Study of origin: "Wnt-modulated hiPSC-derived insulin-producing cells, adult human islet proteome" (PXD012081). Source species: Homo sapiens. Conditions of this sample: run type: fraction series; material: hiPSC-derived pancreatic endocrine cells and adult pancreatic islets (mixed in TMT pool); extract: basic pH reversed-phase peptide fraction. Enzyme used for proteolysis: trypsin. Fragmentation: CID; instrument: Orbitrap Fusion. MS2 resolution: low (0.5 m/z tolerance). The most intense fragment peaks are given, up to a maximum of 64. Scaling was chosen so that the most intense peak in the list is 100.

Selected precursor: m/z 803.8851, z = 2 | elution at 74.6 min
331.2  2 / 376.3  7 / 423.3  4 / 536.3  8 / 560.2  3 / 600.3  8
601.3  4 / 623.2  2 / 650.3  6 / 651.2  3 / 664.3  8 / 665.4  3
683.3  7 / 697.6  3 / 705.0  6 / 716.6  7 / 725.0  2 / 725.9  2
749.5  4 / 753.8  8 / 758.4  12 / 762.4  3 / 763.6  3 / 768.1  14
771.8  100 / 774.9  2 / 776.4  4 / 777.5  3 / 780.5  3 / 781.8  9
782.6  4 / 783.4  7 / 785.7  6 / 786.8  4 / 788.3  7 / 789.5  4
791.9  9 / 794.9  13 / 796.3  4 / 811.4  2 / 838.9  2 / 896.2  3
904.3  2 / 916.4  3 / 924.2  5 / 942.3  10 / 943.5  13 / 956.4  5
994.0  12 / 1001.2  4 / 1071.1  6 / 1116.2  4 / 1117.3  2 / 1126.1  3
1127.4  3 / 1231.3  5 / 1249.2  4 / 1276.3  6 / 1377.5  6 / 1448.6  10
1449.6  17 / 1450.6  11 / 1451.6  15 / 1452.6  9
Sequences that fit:
1. (+229.16)-TC(+57.02)C(+57.02)C(+57.02)LFC(+57.02)K(+229.16)	90%
Modifications: a TMT 6/10/11-plex tag on the N-terminus, carbamidomethylation on C2, carbamidomethylation on C3, carbamidomethylation on C4, carbamidomethylation on C7 and a TMT 6/10/11-plex tag on K8
Molecular formula: C61[13C]8H113N15[15N]2O18S4
Error: +0.9 ppm
Intensity explained: 12%
Cleavages seen: 6 of 7
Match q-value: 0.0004
Source protein: Collagen alpha-6(VI) chain (COL6A6, A6NMZ7)
Location: 1382-1389
Order not shown by the fragments: none
Fragment assignments:
331.2  2 "b1" / 376.3  7 "y1" / 423.3  4 "unknown" / 536.3  8 "y2" / 560.2  3 "unknown" / 600.3  8 "unknown"
601.3  4 "unknown" / 623.2  2 "a3" / 650.3  6 "unknown" / 651.2  3 "unknown" / 664.3  8 "unknown" / 665.4  3 "unknown"
683.3  7 "y3" / 697.6  3 "unknown" / 705.0  6 "unknown" / 716.6  7 "unknown" / 725.0  2 "unknown" / 725.9  2 "unknown"
749.5  4 "unknown" / 753.8  8 "unknown" / 758.4  12 "unknown" / 762.4  3 "unknown" / 763.6  3 "unknown" / 768.1  14 "unknown"
771.8  100 "unknown" / 774.9  2 "unknown" / 776.4  4 "unknown" / 777.5  3 "unknown" / 780.5  3 "unknown" / 781.8  9 "unknown"
782.6  4 "unknown" / 783.4  7 "unknown" / 785.7  6 "unknown" / 786.8  4 "unknown" / 788.3  7 "unknown" / 789.5  4 "unknown"
791.9  9 "unknown" / 794.9  13 "parent-18^2" / 796.3  4 "y4" / 811.4  2 "b4" / 838.9  2 "unknown" / 896.2  3 "unknown"
904.3  2 "unknown" / 916.4  3 "unknown" / 924.2  5 "b5" / 942.3  10 "unknown" / 943.5  13 "unknown" / 956.4  5 "y5"
994.0  12 "unknown" / 1001.2  4 "unknown" / 1071.1  6 "unknown" / 1116.2  4 "unknown" / 1117.3  2 "unknown" / 1126.1  3 "unknown"
1127.4  3 "unknown" / 1231.3  5 "unknown" / 1249.2  4 "unknown" / 1276.3  6 "unknown" / 1377.5  6 "unknown" / 1448.6  10 "unknown"
1449.6  17 "unknown" / 1450.6  11 "unknown" / 1451.6  15 "unknown" / 1452.6  9 "unknown"